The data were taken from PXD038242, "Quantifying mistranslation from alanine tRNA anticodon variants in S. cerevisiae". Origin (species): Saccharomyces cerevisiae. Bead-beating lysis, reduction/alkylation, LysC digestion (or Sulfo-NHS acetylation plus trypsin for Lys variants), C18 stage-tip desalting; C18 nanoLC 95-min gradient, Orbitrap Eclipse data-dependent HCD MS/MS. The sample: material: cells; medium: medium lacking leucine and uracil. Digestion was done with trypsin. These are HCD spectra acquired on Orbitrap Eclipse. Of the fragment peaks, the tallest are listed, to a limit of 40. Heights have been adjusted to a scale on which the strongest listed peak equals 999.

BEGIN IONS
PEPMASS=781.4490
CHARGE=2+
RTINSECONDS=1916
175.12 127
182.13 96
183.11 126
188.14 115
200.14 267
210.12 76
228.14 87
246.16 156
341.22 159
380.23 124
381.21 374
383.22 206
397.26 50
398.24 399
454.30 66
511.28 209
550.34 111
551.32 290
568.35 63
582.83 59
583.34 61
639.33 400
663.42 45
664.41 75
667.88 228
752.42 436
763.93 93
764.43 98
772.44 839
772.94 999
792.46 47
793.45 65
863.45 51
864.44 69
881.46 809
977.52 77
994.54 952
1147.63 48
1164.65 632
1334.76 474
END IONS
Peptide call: QVK[Acetyl]K[Acetyl]LEIQQHAR 90%
Mods: acetylation on K3 and acetylation on K4
Elemental formula: C68H116N22O20
Calculated monoisotopic mass: 1560.8736 Da
Precursor error: +6.3 ppm
Share of listed intensity explained: 93%
Cleavages seen: 10 of 11
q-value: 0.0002
Source protein: Large ribosomal subunit protein eL43A (RPL43A, P0CX25)
Position in protein: 25-36
Measured neutral mass: 1560.883 Da
Residues whose order the peaks leave open: Q1-V2
Fragment assignments: parent-NH3^2 at 772.94; y8 at 994.54; parent-H2O^2 at 772.44; y7 at 881.46; y9 at 1164.65; y10 at 1334.76; y6 at 752.42; y5 at 639.33; b3 at 398.24; b3-NH3 at 381.21; b4-NH3 at 551.32; a2 at 200.14; y10^2 at 667.88; y4 at 511.28; y3 at 383.22; internal K[Acetyl]K[Acetyl] at 341.22; y2 at 246.16; y1 at 175.12; b3-H2O at 380.23; b4-H2O at 550.34; b2 at 228.14; y8-NH3 at 977.52; b2-H2O at 210.12; b5-NH3 at 664.41; y7-NH3 at 864.44; internal K[Acetyl]K[Acetyl]L at 454.30; b6-NH3 at 793.45; b4 at 568.35; y9^2 at 582.83; y7-H2O at 863.45; y9-NH3 at 1147.63; b6-H2O at 792.46; b5-H2O at 663.42